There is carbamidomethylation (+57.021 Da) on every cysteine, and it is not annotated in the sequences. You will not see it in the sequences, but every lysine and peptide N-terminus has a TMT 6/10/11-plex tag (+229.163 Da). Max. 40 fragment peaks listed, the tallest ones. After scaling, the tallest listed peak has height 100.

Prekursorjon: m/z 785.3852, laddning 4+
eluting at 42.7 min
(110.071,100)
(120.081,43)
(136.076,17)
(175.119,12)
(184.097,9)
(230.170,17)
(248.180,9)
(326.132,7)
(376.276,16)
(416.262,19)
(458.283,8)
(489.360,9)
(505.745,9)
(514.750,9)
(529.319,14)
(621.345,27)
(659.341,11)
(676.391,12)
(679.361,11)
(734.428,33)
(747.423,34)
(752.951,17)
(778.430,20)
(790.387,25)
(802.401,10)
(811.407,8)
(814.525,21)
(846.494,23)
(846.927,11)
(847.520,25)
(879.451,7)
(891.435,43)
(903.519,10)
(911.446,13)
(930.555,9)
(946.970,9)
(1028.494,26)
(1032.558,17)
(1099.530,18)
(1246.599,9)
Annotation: 175.119 y_1, 416.262 y_3, 659.341 y_5, 790.387 y_6, 891.435 y_7, 1028.494 y_8, 514.750 y_8^2, 1099.530 y_9, 1246.599 y_10, 458.283 b_2, 621.345 b_3, 734.428 b_4, 847.520 b_5, 811.407 b_13^2, 846.927 b_14^2, 911.446 b_15^2, 946.970 b_16^2, 505.745 y_8-H2O^2, 930.555 b_6-CH4SO, 802.401 b_13-H2O^2, 110.071 imm. H, 120.081 imm. F, 136.076 imm. Y, 230.170 cleaved tag
Leading candidate: DLYILM[Oxidation]SHTSGSAAEAFAHTMQDLQR
Confidence in the match: 0.99
Mods: oxidation on M6; Formula: C132[13C]4H213N36[15N]O44S2; Calculated mass: 3137.5113 Da; Precursor mass error: +0.1 ppm; Backbone bonds with an ion: 15 of 25; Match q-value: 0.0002; Protein: Retinol-binding protein 3 (RBP3, P10745); Order not fixed by the main ion series: D1-L2, M6-A13, Q22-D23, L24-Q25

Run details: This one is from Homo sapiens. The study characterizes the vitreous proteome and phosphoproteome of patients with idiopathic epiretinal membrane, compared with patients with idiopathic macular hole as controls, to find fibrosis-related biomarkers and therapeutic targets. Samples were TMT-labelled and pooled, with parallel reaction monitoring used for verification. Sample details: material: vitreous humor. The digest was prepared with trypsin. Which instrument and fragmentation? Orbitrap Exploris 480 and HCD.